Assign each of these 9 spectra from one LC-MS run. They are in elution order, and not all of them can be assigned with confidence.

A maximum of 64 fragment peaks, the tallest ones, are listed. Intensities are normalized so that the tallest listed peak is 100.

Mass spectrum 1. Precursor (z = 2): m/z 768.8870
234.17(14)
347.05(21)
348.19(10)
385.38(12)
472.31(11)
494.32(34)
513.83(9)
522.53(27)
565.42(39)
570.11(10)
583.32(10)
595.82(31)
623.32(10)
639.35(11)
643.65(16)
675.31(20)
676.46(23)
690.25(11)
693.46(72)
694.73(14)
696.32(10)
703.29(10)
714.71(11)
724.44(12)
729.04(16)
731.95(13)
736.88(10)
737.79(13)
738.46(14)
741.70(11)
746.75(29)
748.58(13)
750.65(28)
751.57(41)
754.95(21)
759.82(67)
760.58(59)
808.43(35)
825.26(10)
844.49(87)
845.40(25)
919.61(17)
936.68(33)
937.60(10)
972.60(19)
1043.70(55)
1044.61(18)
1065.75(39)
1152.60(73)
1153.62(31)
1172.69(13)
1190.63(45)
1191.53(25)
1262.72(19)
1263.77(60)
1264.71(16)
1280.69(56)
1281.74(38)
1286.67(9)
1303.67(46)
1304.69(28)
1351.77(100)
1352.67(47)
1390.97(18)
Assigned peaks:
- 234.17: y2 +SK
- 494.32: y4 +FL
- 565.42: y5 +A
- 693.46: y6 +Q
- 808.43: y7 +D
- 936.68: y8 +Q
- 1065.75: y9 +E
- 1152.60: y10 +S
- 1280.69: y11 +Q
- 1351.77: y12 +A
- 385.38: b3 +[+57.0215]-KAQ
- 472.31: b4 +S
- 844.49: b7 +EQD
- 972.60: b8 +Q
- 1043.70: b9 +A
- 522.53: b9^2+
- 1190.63: b10 +F
- 595.82: b10^2+
- 1303.67: b11 +L
- 1262.72: y11-H2O
- 583.32: b5-H2O
- 1172.69: b10-H2O
- 1286.67: b11-NH3
- 676.46: y6-NH3 or y12^2+
- 759.82: precursor-H2O^2+
- 845.40: b7 13C
- 937.60: y8 13C
- 1044.61: b9 13C
- 1153.62: y10 13C
- 1191.53: b10 13C
- 1281.74: y11 13C
- 1304.69: b11 13C
- 1352.67: y12 13C
Likeliest peptide: [+57.0215]-KAQSEQDQAFLSK (favoured, 80%); K[+57.0215]AQSEQDQAFLSK (outside chance, 5%)
Protein match: Uncharacterized protein SAV0968 (SAV0968, Q99VC2)
Position in protein: 182-194
Organism: Staphylococcus aureus

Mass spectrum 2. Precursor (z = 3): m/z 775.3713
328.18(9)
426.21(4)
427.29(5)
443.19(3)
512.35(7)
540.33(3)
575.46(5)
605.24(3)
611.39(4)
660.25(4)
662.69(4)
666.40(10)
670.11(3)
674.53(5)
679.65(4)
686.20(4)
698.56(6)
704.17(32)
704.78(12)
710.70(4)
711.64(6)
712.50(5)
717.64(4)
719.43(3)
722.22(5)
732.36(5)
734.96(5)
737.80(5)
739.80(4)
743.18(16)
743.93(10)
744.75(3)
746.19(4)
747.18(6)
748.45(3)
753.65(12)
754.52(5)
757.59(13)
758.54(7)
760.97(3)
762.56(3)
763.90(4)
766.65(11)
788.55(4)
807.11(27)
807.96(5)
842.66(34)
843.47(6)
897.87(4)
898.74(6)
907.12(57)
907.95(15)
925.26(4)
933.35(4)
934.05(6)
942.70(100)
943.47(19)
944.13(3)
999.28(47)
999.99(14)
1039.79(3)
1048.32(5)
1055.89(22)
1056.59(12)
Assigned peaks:
- 743.18: y11^2+
- 807.11: y13^2+ +AG
- 842.66: y14^2+ +A
- 907.12: y15^2+ +E
- 942.70: y16^2+ +A
- 999.28: y17^2+ +L
- 666.40: y17^3+
- 1055.89: y18^2+ +L
- 704.17: y18^3+
- 328.18: b3 +DVL
- 512.35: b5 +LA
- 719.43: b13^2+
Likeliest peptide: DVLLAEAAGC[+57.0215]HYHVC[+57.0215]H[+57.0215]VSTK (uncertain, 55%); DVLLAEAAGC[+57.0215]H[+57.0215]YHVC[+57.0215]HVSTK (outside chance, 5%); DVLLAEAAGC[+57.0215]HYH[+57.0215]VC[+57.0215]HVSTK (outside chance, 5%)

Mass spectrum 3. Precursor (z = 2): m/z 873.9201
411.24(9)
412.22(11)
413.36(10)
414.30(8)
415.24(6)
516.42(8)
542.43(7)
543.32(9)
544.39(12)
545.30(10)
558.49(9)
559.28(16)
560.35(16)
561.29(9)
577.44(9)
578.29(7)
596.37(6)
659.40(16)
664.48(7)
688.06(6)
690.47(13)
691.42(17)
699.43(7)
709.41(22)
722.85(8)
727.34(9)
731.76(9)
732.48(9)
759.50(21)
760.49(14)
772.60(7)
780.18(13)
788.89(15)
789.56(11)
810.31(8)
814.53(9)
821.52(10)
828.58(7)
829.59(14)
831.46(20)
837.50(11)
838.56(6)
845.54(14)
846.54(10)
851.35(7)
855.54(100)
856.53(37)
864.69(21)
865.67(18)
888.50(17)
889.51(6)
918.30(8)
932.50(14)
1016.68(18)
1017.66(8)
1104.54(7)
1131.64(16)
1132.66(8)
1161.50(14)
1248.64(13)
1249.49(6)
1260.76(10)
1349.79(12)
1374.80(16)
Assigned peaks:
- 516.42: y4
- 759.50: y6 +NE
- 888.50: y7 +E
- 1016.68: y8 +K
- 1131.64: y9 +D
- 1260.76: y10 +E
- 1374.80: y11 +N
- 688.06: y11^2+
- 788.89: y12^2+ +W[+15.9949]
- 845.54: y13^2+ +L
- 831.46: a7
- 889.51: y7 13C
- 1017.66: y8 13C
- 1132.66: y9 13C
Likeliest peptide: GLW[+15.9949]NEDKENEVIER (probable, 90%)
Modified residues: oxidation on W3
Calculated mass: 1745.8220 Da
Protein match: Pyruvate dehydrogenase E1 component subunit alpha (pdhA, P60089)
Position in protein: 309-322
Organism: Staphylococcus aureus

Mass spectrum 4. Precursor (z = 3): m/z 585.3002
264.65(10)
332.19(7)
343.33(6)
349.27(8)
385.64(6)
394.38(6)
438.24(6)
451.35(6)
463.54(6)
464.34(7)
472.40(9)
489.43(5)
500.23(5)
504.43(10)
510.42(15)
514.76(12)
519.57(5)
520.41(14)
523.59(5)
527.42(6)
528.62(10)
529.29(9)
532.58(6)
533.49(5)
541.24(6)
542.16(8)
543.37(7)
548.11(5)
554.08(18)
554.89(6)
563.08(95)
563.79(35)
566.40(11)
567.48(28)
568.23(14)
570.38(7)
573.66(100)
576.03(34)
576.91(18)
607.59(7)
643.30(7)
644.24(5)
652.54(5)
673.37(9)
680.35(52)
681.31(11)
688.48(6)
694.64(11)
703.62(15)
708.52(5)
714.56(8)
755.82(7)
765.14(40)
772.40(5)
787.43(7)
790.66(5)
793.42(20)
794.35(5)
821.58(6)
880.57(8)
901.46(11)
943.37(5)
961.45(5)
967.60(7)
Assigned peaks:
- 451.35: y3 +YIR
- 566.40: y4 +D
- 680.35: y5 +N
- 793.42: y6 +I
- 880.57: y7 +S
- 967.60: y8 +S
- 541.24: y9^2+ +N
- 703.62: y12^2+ +PQV
- 349.27: b2 +[+57.0215]-YK
- 673.37: b5 +PQV
- 787.43: b6 +N
- 961.45: b8 +SS
- 652.54: b11^2+ +IND
- 472.40: b8-H2O^2+
- 681.31: y5 13C
- 794.35: y6 13C
Likeliest peptide: [+57.0215]-YKPQVNSSINDYIR (uncertain, 60%); YK[+57.0215]PQVNSSINDYIR (outside chance, 15%)

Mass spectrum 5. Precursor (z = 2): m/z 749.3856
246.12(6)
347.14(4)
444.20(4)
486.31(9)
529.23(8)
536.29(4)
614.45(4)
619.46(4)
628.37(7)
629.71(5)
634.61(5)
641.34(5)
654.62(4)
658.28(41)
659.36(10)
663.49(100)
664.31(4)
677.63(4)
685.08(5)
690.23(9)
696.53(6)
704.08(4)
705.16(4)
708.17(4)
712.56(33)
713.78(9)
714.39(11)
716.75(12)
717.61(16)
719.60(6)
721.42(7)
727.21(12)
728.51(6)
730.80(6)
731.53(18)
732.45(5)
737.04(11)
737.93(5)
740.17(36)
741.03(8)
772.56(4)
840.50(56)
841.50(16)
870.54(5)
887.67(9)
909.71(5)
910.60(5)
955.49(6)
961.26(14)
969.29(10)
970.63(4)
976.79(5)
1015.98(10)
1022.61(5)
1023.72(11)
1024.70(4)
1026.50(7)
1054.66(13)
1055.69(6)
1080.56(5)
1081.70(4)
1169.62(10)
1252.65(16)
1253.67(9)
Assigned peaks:
- 246.12: y2 +AR
- 529.23: y5 +GPE
- 628.37: y6 +V
- 840.50: y8 +IV
- 955.49: y9 +D
- 1054.66: y10 +V
- 1169.62: y11 +D
- 663.49: y12^2+ +R
- 444.20: b3 +[+57.0215]-DRD
- 658.28: b5 +VD
- 870.54: b7 +IV
- 1026.50: b9 +VG
- 1252.65: b11 +PE
- 641.34: b5-NH3
- 740.17: precursor-H2O^2+
- 659.36: b5 13C
- 841.50: y8 13C
- 1055.69: y10 13C
- 1253.67: b11 13C
Likeliest peptide: [+57.0215]-DRDVDIVVGPEAR (uncertain, 55%); D[+57.0215]RDVDIVVGPEAR (outside chance, 35%)
Protein match: Adenine phosphoribosyltransferase (apt, A6QHH7)
Position in protein: 46-58
Organism: Staphylococcus aureus

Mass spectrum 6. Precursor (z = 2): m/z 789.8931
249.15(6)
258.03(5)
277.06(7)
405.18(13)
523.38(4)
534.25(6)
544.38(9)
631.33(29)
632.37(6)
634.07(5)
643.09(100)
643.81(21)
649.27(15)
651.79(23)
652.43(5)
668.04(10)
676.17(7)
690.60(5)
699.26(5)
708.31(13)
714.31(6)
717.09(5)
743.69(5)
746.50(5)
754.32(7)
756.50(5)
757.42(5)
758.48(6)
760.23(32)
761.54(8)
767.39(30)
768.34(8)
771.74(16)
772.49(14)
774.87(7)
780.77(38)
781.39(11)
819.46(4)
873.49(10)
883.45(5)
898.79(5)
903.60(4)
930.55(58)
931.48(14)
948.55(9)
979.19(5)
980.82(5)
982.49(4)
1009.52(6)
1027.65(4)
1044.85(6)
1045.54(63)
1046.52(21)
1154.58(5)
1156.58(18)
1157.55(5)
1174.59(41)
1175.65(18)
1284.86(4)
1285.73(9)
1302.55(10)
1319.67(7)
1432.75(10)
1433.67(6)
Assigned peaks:
- 544.38: y4
- 760.23: y6 +ES
- 873.49: y7 +I
- 930.55: y8 +G
- 1045.54: y9 +N[+0.9840]
- 523.38: y9^2+
- 1174.59: y10 +E
- 651.79: y11^2+ +Q
- 277.06: b2 +YL
- 405.18: b3 +Q
- 534.25: b4 +E
- 649.27: b5 +N[+0.9840]
- 819.46: b7 +GI
- 948.55: b8 +E
- 1319.67: b11 +SHF
- 1432.75: b12 +I
- 1027.65: y9-H2O
- 1156.58: y10-H2O
- 643.09: y11-H2O^2+
- 1154.58: b10-H2O
- 249.15: a2
- 631.33: y5 or b5-H2O
- 1302.55: y11 or b11-NH3
- 780.77: precursor-H2O^2+
- 931.48: y8 13C
- 1046.52: y9 13C
- 1175.65: y10 13C
- 1433.67: b12 13C
Likeliest peptide: YLQEN[+0.9840]GIESHFIK (secure, 99%)
Modified residues: deamidation on N5
Calculated mass: 1577.7726 Da
Protein match: Phosphoribosylaminoimidazole-succinocarboxamide synthase (purC, A6QFS5)
Position in protein: 57-69
Organism: Staphylococcus aureus

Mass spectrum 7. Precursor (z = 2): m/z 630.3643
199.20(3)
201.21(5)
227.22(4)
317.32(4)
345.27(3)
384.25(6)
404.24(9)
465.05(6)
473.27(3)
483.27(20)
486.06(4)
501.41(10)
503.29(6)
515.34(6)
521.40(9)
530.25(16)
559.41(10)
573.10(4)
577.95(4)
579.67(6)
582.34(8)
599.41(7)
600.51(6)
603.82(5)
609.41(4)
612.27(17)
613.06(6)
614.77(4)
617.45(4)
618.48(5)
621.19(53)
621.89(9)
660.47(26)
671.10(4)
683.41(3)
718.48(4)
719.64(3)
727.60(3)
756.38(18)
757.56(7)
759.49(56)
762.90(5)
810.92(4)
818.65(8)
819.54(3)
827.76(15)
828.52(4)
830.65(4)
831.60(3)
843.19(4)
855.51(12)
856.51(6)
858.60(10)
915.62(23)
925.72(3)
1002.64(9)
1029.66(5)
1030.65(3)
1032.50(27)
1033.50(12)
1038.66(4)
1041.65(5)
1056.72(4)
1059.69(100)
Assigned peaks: none made
Likeliest peptide: unassigned

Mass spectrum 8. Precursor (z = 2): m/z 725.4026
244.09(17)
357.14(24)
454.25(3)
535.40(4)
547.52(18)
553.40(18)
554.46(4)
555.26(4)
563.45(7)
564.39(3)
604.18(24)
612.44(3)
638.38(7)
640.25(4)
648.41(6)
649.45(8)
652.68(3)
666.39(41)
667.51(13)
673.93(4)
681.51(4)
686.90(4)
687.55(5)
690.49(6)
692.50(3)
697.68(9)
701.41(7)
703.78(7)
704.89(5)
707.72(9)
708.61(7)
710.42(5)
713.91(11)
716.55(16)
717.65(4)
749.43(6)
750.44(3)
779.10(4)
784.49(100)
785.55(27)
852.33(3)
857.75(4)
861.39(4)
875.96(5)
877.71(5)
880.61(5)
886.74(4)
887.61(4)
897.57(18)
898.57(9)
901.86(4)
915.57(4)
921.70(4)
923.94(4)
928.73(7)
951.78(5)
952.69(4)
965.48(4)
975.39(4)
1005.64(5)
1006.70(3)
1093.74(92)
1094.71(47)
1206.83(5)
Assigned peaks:
- 687.55: y7
- 784.49: y8 +P
- 897.57: y9 +I
- 1093.74: y11 +PV
- 547.52: y11^2+
- 1206.83: y12 +L
- 604.18: y12^2+
- 244.09: b2 +[+57.0215]-AD
- 357.14: b3 +L
- 454.25: b4 +P
- 553.40: b5 +V
- 666.39: b6 +I
- 921.70: b9 +PGT
- 612.44: y6-H2O
- 880.61: y9-NH3
- 535.40: b5-H2O
- 648.41: b6-H2O
- 649.45: b6-NH3
- 638.38: a6
- 716.55: precursor-H2O^2+
- 554.46: b5 13C
- 667.51: b6 13C
- 785.55: y8 13C
- 898.57: y9 13C
- 1094.71: y11 13C
Likeliest peptide: [+57.0215]-ADLPVIPGTDGPIK (favoured, 65%); AD[+57.0215]LPVIPGTDGPIK (outside chance, 10%)

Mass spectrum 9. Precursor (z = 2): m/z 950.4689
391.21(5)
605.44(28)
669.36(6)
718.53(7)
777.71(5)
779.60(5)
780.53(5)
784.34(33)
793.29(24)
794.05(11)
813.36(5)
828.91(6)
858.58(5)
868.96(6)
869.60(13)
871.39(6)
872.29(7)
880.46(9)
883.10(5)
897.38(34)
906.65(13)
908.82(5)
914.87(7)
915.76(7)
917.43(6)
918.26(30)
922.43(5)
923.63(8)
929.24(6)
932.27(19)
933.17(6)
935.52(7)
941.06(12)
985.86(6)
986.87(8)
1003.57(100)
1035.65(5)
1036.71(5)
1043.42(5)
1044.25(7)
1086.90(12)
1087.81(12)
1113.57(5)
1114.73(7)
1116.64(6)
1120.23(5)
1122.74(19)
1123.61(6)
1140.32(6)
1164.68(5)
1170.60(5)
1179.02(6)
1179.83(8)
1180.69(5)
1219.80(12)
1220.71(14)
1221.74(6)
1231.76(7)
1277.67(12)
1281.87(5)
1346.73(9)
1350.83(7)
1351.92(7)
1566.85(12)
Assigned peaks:
- 605.44: y5
- 718.53: y6 +L
- 906.65: y8 +ST
- 1003.57: y9 +P
- 1116.64: y10 +I
- 1231.76: y11 +D
- 1346.73: y12 +D
- 1566.85: y14 +GY
- 669.36: b5
- 784.34: b6 +D
- 897.38: b7 +I
- 880.46: b7-NH3
- 1164.68: b10-H2O
- 1277.67: b11-H2O
- 869.60: a7
Likeliest peptide: [+57.0215]-IYGYDDIPSTLPVFDK (favoured, 70%)

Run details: Sample from Staphylococcus aureus subsp. aureus str. Newman. Recorded for this sample: strain: Newman; material: cells; medium: chemically defined medium without methionine; treatment: methionine addition after methionine deprivation; dose: 10 mM methionine; time: 60 min after methionine addition; method: Orbitrap Elite, label-free. The sample was digested using trypsin. Fragmented by CID. MS2 resolution: low (0.5 m/z tolerance).